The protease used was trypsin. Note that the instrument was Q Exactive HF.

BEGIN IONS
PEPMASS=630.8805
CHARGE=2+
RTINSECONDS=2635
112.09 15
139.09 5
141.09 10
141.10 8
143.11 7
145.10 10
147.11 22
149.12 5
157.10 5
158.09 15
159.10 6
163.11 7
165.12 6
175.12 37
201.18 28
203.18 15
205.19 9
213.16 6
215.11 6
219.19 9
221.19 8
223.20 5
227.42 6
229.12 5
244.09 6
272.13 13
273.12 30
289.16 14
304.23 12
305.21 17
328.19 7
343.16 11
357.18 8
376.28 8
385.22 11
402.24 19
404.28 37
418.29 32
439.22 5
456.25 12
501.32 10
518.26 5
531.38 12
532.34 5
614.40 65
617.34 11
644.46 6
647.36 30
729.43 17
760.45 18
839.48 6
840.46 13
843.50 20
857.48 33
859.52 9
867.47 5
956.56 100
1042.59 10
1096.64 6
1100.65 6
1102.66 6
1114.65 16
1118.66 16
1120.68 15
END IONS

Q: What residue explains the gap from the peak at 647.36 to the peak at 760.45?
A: The gap equals 113.09 and corresponds to leucine or isoleucine (L/I), which has a residue mass of 113.08.

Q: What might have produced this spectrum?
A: [+304.2054]-VQDLVLGGR, probability 0.99

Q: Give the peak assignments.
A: 112.09 immonium R-NH3, 158.09 y1-NH3, 175.12 y1, 215.11 y2-NH3, 272.13 y3-NH3, 289.16 y3, 305.21 tag ion, 357.18 QDL internal, 376.28 a1, 385.22 y4-NH3, 402.24 y4, 404.28 b1, 456.25 QDLV internal, 532.34 b2, 614.40 y6, 647.36 b3, 729.43 y7, 760.45 b4, 839.48 y8-H2O, 840.46 y8-NH3, 857.48 y8, 859.52 b5

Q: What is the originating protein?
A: Protein FAM234A (A0A8C2XTP3), residues 560 to 568; the same sequence is also encoded elsewhere (other genes: 1).